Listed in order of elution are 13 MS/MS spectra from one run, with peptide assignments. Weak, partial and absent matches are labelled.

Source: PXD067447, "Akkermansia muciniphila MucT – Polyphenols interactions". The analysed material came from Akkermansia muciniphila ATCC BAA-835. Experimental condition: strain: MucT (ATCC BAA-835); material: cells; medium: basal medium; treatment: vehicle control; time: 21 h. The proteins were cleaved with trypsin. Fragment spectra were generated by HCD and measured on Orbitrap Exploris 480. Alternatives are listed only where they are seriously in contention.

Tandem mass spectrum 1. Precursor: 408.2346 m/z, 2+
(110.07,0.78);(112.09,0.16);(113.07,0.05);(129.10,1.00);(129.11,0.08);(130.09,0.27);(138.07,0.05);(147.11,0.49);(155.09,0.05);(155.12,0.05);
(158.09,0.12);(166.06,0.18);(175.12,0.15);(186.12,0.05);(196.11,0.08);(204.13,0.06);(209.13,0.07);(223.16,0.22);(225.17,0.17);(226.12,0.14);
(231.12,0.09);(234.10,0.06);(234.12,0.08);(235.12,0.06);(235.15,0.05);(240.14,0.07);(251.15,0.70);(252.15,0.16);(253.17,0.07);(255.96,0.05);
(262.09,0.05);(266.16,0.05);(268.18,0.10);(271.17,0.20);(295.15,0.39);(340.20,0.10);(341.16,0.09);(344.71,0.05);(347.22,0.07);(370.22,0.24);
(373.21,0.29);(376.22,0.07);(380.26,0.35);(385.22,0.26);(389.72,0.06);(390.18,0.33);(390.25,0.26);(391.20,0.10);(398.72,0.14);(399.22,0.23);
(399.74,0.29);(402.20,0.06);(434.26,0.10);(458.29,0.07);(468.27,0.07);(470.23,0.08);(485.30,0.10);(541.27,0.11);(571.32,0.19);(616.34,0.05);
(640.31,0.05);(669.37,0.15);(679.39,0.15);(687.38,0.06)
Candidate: KASDPAVK (prob. 0.50)
Peak annotations: 129.10 = y1-18, 147.11 = y1, 130.09 = y1-17, 402.20 = b4, 616.34 = y6

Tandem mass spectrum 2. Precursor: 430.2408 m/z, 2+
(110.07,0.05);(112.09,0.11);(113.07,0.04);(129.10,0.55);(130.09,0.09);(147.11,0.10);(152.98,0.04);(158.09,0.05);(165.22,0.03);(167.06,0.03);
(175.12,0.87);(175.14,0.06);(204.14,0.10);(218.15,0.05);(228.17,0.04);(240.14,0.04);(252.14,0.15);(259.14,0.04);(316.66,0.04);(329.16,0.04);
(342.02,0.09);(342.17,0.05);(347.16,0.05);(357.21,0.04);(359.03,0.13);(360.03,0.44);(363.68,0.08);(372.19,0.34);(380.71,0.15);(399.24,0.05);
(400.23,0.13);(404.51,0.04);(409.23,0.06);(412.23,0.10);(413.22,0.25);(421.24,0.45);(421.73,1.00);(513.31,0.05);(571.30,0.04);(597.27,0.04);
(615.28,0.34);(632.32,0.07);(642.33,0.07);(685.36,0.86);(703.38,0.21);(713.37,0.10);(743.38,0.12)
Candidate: VKERGDR (prob. 0.80)
Peak annotations: 421.73 = prec-17^2, 175.12 = y1, 685.36 = b6, 421.24 = prec-18^2, 372.19 = y6-17^2, 615.28 = y5-17, 252.14 = y4^2, 380.71 = y6^2, 743.38 = y6-17, 112.09 = immonium R-17, 632.32 = y5, 347.16 = y3, 513.31 = b4, 158.09 = y1-17, 329.16 = y3-18, 228.17 = b2, 316.66 = y5^2, 357.21 = b3

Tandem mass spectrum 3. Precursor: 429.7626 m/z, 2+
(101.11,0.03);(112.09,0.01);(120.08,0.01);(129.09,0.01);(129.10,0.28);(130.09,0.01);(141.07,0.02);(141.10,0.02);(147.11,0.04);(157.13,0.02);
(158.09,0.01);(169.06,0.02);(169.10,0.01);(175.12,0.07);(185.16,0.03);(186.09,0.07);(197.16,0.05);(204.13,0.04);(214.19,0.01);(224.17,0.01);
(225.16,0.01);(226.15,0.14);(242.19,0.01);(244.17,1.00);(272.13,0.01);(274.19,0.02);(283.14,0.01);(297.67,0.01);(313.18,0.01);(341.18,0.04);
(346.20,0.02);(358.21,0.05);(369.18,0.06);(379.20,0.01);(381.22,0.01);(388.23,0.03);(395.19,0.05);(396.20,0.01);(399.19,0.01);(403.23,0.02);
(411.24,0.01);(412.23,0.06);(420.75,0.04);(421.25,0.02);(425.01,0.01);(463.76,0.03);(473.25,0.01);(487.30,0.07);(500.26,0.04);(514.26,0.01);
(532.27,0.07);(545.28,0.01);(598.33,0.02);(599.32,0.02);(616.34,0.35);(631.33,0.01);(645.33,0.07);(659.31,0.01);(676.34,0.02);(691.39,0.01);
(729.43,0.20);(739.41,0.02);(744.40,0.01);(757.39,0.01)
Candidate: KAGAKEVR (prob. 0.35) or KLGISPSR picked at isotope +1 (prob. 0.10)
The evidence is split between these peptides.
Peak annotations, assuming the first: 175.12 = y1, 420.75 = prec-18^2, 101.11 = a1, 274.19 = y2, 403.23 = y3, 421.25 = prec-17^2, 158.09 = y1-17, 112.09 = immonium R-17

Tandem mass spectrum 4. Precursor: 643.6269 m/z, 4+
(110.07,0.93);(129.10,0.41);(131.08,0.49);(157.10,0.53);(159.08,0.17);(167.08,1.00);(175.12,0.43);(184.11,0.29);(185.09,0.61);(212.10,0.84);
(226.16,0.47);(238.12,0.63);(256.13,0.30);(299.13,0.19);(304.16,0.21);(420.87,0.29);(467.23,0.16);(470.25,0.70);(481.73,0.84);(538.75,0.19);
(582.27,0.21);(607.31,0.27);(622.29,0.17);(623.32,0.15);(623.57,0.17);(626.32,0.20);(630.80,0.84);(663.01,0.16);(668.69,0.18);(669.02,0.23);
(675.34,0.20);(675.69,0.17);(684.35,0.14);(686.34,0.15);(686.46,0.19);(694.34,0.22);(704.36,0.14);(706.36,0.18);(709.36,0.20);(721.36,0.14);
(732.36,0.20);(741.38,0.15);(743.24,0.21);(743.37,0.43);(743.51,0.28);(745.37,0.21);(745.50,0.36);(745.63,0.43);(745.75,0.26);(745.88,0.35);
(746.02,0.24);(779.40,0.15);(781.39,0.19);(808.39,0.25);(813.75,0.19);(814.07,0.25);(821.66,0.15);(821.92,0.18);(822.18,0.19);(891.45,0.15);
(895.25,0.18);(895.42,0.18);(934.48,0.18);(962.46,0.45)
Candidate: no confident match

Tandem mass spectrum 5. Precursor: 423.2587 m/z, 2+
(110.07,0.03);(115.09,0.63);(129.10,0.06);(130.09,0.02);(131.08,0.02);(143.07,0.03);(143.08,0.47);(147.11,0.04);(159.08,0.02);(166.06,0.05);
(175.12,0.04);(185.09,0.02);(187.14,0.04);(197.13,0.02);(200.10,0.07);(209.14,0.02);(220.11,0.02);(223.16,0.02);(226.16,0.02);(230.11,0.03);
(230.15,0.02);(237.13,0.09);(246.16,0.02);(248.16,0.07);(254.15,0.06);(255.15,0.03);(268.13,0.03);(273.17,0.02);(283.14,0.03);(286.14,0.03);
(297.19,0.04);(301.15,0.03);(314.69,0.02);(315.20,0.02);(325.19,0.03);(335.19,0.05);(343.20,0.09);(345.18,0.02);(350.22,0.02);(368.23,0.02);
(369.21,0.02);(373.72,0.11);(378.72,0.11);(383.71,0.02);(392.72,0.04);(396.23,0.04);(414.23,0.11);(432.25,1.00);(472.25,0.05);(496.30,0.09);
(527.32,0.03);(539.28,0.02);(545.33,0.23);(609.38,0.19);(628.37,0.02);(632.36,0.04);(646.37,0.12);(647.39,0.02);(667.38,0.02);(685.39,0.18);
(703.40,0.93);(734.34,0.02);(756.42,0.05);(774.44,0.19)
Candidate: VHIAHLR (prob. 0.50)
Peak annotations: 609.38 = y5, 373.72 = y6^2, 237.13 = b2, 496.30 = y4, 175.12 = y1, 110.07 = immonium H, 209.14 = a2, 350.22 = b3
Probably co-isolated: AAGTLPSTK, charge 2, m/z 423.24; its peaks: 143.08 = b2, 147.11 = y1, 200.10 = b3, 248.16 = y2, 301.15 = b4, 335.19 = y3, 414.23 = b5, 432.25 = y4, 545.33 = y5, 646.37 = y6, 703.40 = y7, 774.44 = y8

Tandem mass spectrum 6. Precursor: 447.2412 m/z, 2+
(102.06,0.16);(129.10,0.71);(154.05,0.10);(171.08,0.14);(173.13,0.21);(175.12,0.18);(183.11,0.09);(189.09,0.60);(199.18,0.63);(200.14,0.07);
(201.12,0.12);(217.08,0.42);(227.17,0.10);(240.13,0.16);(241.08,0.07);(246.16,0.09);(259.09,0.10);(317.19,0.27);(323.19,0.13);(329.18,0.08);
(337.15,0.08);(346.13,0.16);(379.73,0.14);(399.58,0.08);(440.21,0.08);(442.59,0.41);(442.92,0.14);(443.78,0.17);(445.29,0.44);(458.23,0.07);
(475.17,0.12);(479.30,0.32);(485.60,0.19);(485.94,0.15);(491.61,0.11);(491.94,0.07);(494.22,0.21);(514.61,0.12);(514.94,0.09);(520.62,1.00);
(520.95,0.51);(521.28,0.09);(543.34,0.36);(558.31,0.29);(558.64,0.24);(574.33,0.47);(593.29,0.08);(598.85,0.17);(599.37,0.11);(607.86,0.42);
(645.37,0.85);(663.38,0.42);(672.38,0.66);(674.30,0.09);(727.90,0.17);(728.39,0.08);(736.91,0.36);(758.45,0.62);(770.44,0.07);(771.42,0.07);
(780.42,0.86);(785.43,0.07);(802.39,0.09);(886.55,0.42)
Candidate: none found
Seems to contain ions of: ILSEEEKAKLAEKAAR, charge 4, m/z 447.26; its peaks: 175.12 = y1, 227.17 = b2, 246.16 = y2, 317.19 = y3, 445.29 = y4, 574.33 = y5, 645.37 = y6, 758.45 = y7, 886.55 = y8

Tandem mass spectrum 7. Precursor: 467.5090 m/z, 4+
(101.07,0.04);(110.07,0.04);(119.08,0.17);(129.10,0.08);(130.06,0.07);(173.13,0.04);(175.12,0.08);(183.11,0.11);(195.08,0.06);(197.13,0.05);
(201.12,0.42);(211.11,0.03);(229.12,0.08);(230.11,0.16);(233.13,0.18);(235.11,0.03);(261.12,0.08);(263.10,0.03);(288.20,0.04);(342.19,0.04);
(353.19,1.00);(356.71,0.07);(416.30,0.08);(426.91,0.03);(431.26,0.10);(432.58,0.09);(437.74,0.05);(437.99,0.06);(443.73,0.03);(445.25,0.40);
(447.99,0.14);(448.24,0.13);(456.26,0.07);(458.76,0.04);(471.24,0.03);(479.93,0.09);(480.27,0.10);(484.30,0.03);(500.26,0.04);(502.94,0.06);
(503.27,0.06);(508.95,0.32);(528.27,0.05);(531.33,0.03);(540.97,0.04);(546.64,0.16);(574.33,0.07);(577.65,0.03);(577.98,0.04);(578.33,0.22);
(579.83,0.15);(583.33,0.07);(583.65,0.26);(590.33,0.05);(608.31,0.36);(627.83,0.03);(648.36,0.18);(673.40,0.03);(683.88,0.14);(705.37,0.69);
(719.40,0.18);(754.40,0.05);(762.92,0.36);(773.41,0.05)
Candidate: unassigned

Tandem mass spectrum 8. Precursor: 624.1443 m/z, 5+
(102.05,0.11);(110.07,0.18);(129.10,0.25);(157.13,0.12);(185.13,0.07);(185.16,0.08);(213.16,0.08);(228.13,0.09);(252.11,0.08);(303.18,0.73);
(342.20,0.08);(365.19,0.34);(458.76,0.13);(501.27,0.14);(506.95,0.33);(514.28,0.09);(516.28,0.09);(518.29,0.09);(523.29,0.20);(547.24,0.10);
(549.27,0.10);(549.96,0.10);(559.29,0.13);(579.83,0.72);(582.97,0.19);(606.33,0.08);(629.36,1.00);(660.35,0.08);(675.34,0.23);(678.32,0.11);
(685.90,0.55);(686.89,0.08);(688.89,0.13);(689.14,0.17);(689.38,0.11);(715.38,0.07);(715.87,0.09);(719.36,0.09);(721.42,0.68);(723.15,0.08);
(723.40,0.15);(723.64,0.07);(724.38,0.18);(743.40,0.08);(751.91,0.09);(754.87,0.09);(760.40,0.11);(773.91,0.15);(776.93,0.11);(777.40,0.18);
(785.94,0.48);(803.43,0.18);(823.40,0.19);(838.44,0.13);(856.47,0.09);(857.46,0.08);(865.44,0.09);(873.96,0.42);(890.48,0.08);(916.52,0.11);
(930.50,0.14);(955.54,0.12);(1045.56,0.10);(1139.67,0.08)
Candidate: none found

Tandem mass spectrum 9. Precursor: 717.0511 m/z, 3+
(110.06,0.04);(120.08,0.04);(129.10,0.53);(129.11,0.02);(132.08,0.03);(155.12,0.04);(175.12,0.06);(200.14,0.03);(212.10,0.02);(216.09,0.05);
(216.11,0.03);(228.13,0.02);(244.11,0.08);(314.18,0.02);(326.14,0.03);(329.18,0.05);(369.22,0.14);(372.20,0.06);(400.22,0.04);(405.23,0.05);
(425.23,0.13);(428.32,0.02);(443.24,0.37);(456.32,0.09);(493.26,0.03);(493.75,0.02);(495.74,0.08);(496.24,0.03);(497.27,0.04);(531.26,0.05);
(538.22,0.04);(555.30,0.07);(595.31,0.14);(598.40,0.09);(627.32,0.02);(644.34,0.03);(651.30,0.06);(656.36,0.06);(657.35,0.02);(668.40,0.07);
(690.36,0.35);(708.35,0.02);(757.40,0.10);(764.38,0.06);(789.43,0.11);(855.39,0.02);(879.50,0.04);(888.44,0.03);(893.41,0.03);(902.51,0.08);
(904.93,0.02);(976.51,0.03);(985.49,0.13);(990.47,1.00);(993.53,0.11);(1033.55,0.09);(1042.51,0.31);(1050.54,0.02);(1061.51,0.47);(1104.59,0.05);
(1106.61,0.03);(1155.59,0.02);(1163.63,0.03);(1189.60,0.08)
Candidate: KITIPDPNNIGPMTTWPPR picked at isotope +1 (prob. 0.90)
Peak annotations: 1042.51 = y9, 369.22 = y3, 985.49 = y8, 993.53 = b9, 757.40 = y6, 456.32 = b4, 668.40 = b6, 555.30 = y4, 175.12 = y1, 656.36 = y5, 879.50 = b8, 538.22 = int(PDPNN), 497.27 = b9^2, 326.14 = int(PNN), 493.26 = y8^2, 888.44 = y7, 976.51 = b9-17, 1106.61 = b10, 1163.63 = b11, 1155.59 = y10, 428.32 = a4, 129.11 = immonium R
Probably co-isolated: TNLAMLVPPASYR, charge 2, m/z 716.88; its peaks: 329.18 = b3, 400.22 = b4, 531.26 = b5, 644.34 = b6, 690.36 = y6, 789.43 = y7, 902.51 = y8, 1033.55 = y9, 1104.59 = y10

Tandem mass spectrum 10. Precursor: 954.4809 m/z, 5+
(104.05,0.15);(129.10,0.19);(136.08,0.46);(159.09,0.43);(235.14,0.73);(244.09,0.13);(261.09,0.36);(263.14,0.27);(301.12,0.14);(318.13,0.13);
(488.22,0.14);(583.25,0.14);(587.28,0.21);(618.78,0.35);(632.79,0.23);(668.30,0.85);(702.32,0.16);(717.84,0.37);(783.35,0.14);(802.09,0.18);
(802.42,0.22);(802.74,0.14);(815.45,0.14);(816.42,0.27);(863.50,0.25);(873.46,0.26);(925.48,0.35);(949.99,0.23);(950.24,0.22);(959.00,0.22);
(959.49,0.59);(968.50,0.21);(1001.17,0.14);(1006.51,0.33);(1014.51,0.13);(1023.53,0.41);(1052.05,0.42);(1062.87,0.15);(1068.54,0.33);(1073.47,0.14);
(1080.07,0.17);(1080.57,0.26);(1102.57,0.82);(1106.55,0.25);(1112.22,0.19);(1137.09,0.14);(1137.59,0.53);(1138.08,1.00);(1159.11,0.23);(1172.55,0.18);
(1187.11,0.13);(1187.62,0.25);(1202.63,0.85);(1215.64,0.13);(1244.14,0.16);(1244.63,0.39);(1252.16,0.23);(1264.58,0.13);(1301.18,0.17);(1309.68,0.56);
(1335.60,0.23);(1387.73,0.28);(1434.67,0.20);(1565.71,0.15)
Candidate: no confident match

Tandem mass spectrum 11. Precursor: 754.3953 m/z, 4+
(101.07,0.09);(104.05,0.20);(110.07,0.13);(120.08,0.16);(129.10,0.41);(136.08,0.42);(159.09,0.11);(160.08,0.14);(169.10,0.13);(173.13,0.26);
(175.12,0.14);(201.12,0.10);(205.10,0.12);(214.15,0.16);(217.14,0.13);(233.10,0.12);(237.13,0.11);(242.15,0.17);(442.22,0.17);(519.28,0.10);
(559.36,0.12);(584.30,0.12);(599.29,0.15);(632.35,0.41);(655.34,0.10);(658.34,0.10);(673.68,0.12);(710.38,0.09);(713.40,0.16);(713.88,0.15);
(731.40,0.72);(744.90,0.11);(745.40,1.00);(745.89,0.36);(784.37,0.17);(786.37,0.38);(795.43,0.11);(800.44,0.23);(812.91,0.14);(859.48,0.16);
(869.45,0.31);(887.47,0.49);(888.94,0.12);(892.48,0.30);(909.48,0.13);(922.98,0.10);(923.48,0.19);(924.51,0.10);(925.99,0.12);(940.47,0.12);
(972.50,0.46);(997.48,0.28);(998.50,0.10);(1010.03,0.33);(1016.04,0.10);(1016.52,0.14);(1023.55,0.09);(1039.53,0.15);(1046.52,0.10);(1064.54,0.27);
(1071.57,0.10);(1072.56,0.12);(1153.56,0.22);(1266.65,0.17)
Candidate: unknown

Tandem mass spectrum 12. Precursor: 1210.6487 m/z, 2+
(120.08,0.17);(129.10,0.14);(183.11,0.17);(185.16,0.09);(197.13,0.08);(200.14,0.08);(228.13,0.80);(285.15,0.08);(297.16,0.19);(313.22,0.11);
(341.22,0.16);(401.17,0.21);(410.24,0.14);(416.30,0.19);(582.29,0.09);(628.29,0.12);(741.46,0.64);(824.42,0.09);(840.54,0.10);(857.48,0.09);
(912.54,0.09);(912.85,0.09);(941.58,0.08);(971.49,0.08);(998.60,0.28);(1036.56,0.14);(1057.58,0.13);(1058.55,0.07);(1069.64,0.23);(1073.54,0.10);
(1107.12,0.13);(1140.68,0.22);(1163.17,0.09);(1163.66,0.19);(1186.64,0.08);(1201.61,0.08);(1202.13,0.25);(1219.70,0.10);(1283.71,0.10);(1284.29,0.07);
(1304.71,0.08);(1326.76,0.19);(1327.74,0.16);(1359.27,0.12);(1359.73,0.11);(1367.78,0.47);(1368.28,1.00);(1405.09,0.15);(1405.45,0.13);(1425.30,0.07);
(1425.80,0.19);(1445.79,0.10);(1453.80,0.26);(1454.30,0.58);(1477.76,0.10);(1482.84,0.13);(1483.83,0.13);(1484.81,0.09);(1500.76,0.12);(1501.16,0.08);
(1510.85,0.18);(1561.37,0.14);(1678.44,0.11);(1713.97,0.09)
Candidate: unassigned

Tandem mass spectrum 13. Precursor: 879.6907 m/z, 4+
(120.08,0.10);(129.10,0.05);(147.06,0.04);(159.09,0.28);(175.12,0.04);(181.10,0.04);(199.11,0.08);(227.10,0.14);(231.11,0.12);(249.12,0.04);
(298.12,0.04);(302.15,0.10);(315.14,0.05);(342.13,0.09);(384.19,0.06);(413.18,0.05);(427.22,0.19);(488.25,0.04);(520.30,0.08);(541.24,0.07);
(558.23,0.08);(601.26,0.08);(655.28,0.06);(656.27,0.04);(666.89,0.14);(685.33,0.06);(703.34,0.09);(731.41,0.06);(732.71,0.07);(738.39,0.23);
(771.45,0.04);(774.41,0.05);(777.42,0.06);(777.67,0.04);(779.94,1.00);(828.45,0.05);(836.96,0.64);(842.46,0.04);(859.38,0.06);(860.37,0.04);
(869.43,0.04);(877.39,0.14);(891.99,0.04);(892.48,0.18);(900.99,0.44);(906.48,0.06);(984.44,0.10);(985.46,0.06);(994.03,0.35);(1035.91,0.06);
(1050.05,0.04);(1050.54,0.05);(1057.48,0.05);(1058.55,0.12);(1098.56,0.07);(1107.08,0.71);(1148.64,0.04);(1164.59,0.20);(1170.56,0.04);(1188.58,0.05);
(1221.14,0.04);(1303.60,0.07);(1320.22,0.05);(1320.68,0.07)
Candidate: unknown